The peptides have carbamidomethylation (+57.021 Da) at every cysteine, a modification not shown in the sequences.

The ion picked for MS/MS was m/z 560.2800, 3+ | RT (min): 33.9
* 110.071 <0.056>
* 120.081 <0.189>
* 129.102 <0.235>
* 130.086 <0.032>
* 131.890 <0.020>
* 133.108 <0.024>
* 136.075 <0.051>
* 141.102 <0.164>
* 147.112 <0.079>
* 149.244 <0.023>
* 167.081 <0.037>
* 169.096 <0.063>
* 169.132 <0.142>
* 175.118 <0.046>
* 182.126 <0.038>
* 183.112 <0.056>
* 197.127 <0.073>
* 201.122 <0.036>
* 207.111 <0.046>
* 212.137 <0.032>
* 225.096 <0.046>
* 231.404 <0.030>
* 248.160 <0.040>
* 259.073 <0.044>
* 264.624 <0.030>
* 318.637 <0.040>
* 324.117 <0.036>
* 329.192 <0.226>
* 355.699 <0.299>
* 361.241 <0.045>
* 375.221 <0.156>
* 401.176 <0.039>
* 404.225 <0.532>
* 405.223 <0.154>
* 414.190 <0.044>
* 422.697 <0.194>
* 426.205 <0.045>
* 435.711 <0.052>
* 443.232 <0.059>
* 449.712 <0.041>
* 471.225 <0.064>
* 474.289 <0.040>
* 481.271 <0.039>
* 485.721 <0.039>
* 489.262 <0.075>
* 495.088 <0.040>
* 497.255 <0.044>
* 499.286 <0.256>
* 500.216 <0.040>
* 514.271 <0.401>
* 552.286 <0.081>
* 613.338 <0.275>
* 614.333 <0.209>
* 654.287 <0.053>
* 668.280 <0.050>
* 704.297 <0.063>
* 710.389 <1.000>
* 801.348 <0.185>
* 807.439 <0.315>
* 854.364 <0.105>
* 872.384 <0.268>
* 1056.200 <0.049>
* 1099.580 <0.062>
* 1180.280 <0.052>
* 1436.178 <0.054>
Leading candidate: APSTSHSGFPPVANGPR (confidence 0.99)
Mods: none | Molecular formula: C73H111N23O23 | Calculated monoisotopic mass: 1677.8223 Da | Mass error: -2.5 ppm | Backbone bonds with an ion: 8 of 16 | From protein: Microtubule-associated protein 1S (MAP1S, Q66K74) | Residues: 565-581 | Organism: Homo sapiens
Assigned peaks: 110.071 [imm. H] | 120.081 [imm. F] | 141.102 [a(2)] | 169.096 [b(2)] | 169.132 [PV-CO internal] | 175.118 [y(1)] | 197.127 [PV internal] | 225.096 [SH internal] | 329.192 [y(3)] | 355.699 [y(7)^2] | 404.225 [y(8)^2] | 426.205 [y(4)-NH3] | 443.232 [y(4)] | 514.271 [y(5)] | 613.338 [y(6)] | 710.389 [y(7)] | 807.439 [y(8)] | 872.384 [b(9)]

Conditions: The sample comes from Homo sapiens. Proteins were digested with trypsin. Peptide fragmentation: HCD.